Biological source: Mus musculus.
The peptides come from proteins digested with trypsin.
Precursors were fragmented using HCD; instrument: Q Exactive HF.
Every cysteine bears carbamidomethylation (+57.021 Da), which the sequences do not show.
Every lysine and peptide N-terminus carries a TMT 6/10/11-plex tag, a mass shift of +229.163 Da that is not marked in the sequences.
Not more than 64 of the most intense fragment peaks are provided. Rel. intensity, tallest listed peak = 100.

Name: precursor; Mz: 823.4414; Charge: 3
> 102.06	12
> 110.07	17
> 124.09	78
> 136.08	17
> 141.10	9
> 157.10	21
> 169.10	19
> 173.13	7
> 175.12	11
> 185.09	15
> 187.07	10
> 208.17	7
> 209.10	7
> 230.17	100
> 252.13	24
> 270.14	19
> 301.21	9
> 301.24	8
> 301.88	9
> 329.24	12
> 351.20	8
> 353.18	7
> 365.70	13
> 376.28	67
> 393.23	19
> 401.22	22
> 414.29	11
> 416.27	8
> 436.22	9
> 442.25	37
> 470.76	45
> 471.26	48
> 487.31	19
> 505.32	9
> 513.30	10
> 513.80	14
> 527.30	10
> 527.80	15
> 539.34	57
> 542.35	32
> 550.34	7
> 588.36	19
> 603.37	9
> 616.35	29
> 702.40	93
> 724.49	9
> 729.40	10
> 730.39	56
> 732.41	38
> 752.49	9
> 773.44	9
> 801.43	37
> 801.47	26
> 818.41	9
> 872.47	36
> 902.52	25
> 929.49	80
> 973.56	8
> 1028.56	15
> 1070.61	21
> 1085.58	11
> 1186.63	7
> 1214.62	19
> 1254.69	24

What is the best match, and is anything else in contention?
  VSAENAAGVGEPSPATVYYK	near certain

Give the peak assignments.
102.06	imm. E
136.08	imm. Y
141.10	PA-CO internal
157.10	GV internal
169.10	PA internal
185.09	PS internal
187.07	GE internal
230.17	cleaved tag
252.13	PAT-H2O internal
270.14	PAT internal
301.24	a1+
329.24	b1+
353.18	PSPA internal
376.28	y1+
416.27	b2+
487.31	b3+
539.34	y2+
588.36	a4+
616.35	b4+
702.40	y3+
730.39	b5+
773.44	a6+
801.43	b6+
801.47	y4+
872.47	b7+
902.52	y5+
929.49	b8+
973.56	y6+
1028.56	b9+
1070.61	y7+
1085.58	b10+
1186.63	a11+
1214.62	b11+
1254.69	y9+

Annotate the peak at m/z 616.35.
The peak at m/z 616.35 comes from b4+, that is, the first 4 residues (VSAE), charge 1+.

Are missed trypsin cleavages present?
No missed sites.